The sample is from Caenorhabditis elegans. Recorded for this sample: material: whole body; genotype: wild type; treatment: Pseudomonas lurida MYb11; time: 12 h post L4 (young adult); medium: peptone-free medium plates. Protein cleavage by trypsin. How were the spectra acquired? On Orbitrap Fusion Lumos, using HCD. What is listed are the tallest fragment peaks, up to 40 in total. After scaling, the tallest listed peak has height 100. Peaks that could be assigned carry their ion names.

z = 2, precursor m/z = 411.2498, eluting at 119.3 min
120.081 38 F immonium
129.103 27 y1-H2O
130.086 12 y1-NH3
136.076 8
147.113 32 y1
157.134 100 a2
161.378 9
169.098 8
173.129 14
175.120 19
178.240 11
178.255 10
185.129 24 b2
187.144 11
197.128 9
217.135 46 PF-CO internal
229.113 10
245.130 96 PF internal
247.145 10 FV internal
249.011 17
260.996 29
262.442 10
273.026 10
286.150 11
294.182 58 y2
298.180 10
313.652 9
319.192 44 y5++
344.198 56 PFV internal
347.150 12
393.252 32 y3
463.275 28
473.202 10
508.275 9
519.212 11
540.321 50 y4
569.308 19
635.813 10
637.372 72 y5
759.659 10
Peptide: ALPFVFK, high, 99%
Modifications: none
Elemental formula: C43H64N8O8
Theoretical neutral mass: 820.4847 Da
Mass error: +0.4 ppm
Bonds covered: 5 of 6
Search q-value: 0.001
Protein: Sulfhydryl oxidase (CELE_F47B7.2, H2KZY5)
Residues: 538-544
Precursor neutral mass: 820.485 Da